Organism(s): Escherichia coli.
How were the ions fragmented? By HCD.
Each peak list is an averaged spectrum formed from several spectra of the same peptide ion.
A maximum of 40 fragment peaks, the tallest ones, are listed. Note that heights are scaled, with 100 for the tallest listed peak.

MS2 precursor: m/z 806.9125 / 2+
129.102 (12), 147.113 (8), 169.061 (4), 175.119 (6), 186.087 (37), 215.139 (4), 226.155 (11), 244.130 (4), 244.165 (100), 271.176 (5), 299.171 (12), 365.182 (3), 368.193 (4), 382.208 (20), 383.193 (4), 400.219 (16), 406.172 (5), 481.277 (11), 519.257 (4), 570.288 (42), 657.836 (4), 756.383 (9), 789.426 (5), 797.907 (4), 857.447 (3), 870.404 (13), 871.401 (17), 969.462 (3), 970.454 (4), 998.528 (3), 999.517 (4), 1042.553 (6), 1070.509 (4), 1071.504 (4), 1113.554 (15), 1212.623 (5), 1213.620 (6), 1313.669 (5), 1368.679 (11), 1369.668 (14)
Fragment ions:
y1-H2O 129.102
y1 147.113
b2-NH3 169.061
b2 186.087
int(IT) 215.139
y2-H2O 226.155
int(N[Deamidated]K) 244.130
y2 244.165
a3 271.176
b3 299.171
b4-H2O 382.208
b4-NH3 383.193
b4 400.219
b5-H2O 481.277
y5 570.288
y12++ 657.836
y7 756.383
prec-H2O++ 797.907
b8 857.447
y8 871.401
y9 999.517
y11 1213.620
b13 1369.668
What it could be:
  ANITVN[Deamidated]KN[Deamidated]SVPNDPK | 99%
Calculated monoisotopic mass: 1611.8104 Da
Share of listed intensity explained: 78%
Bond coverage: 9 of 14
Species: Escherichia coli
Residues the ladder does not order: A1-N2, V5-N6, S9-V10, P11-D13